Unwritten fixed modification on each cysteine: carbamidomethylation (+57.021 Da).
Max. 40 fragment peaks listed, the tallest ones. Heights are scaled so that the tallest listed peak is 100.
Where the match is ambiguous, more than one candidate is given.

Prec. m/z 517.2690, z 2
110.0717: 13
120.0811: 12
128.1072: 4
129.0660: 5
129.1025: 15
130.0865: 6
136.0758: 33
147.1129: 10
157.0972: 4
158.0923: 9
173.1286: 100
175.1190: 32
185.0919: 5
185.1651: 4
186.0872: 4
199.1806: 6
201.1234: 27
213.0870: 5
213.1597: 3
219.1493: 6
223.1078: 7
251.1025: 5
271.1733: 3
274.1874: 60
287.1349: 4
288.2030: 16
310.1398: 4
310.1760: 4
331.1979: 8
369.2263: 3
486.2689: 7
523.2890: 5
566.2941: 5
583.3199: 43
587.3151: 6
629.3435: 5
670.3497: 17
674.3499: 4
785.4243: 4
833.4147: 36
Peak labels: imm(Y) 136.0758, int(SP-CO) 157.0972, y(1)-NH3 158.0923, a(2) 173.1286, y(1) 175.1190, int(SP) 185.0919, b(2) 201.1234, int(PD) 213.0870, int(YS-CO) 223.1078, int(YS) 251.1025, y(2) 274.1874, int(PPD) 310.1398, y(4) 486.2689, y(5)-NH3 566.2941, y(5) 583.3199, y(6) 670.3497, y(7) 833.4147
Peptide call: TVYSPPDVR - 99%
Chemical formula: C46H72N12O15 | Explained intensity: 73% | Backbone bonds with an ion: 6 of 8 | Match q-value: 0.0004 | Order taken from the database: T1-V2, P6-D7

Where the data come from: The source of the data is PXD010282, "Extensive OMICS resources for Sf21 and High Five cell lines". Species in the dataset: Spodoptera frugiperda and Trichoplusia ni. Experimental condition: strain: Sf21; material: cells; extract: tryptic peptides, high pH reversed-phase prefractionated; method: MaxQuant Andromeda peak list, HCD FTMS. Protein cleavage by trypsin. Processing: isotope clusters collapsed and converted to charge 1; other peaks left as measured.